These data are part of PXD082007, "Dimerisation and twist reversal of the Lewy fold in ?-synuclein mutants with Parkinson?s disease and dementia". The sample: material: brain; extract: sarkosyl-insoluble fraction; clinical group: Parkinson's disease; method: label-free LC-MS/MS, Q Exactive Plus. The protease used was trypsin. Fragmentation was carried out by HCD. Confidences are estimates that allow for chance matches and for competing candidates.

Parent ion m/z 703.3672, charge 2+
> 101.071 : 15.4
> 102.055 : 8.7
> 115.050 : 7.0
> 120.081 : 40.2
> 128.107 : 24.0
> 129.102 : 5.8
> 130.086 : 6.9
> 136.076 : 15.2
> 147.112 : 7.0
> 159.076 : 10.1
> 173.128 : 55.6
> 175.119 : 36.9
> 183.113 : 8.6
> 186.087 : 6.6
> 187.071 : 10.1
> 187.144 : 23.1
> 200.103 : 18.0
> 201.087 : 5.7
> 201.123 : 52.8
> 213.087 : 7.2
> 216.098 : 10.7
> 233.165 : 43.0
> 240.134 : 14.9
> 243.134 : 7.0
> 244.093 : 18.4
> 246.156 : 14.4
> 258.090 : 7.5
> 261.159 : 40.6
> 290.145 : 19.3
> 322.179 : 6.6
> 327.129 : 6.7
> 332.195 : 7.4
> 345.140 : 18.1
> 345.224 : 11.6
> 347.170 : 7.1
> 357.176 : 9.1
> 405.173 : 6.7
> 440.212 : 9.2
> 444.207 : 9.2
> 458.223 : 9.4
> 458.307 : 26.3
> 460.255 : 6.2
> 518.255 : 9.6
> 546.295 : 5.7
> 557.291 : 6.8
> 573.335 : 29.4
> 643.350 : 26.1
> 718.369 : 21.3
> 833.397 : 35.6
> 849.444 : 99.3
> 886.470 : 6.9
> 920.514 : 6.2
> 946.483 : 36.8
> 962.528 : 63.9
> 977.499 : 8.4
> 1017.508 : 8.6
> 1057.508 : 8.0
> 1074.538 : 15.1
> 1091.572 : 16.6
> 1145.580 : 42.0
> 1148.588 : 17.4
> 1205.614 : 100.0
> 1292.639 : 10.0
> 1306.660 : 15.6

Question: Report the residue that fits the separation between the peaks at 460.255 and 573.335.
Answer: With a residue mass of 113.084, leucine or isoleucine (L/I) matches the gap of 113.080.

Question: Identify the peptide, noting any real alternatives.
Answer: IFAQLDSIIDDR
P(correct): 99%
Close rivals: none

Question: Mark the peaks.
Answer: {"y1": 175.119, "y2": 290.145, "y3": 405.173, "y4": 518.255, "y6": 718.369, "y7": 833.397, "y8": 946.483, "y9": 1074.538, "y10": 1145.580, "y11": 1292.639, "b2": 261.159, "b3": 332.195, "b4": 460.255, "b5": 573.335, "y9-NH3": 1057.508, "a2": 233.165, "internal-FAQ": 347.170, "internal-QLD": 357.176, "internal-QLDS": 444.207, "Imm-Q": 101.071, "Imm-F": 120.081}

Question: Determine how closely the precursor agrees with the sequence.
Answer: The error is -3.6 ppm, given a calculated m/z of 703.3697.

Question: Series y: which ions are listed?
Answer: y1, y2, y3, y4, y6, y7, y8, y9, y10 and y11.